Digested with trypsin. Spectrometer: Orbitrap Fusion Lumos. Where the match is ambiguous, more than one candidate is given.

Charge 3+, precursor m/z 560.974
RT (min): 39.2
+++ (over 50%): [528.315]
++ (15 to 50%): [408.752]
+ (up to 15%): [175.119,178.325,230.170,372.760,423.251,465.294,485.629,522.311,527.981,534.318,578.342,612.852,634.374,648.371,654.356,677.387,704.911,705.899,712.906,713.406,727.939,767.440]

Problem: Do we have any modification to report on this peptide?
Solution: Yes (a TMT 6/10/11-plex tag on the N-terminus, a TMT 6/10/11-plex tag on K2 and phosphorylation on S7).

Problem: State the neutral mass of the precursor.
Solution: 1679.900 Da. Working: subtract the proton mass 1.00728 from the m/z, then multiply by 3.

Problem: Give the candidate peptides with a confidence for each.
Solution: (tmt)-NK(tmt)DLPES(ph)ALR, 0.99

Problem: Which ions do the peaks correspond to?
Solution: prec-H3PO4^3 = 528.315 | b3^2 = 408.752 | b4^2 = 465.294 | b8-H3PO4^2 = 648.371 | y7-H3PO4 = 767.440 | y1 = 175.119 | y6-H3PO4 = 654.356 | intact tag = 230.170 | b7-H3PO4^2 = 612.852 | b9-H3PO4^2 = 704.911 | b6^2 = 578.342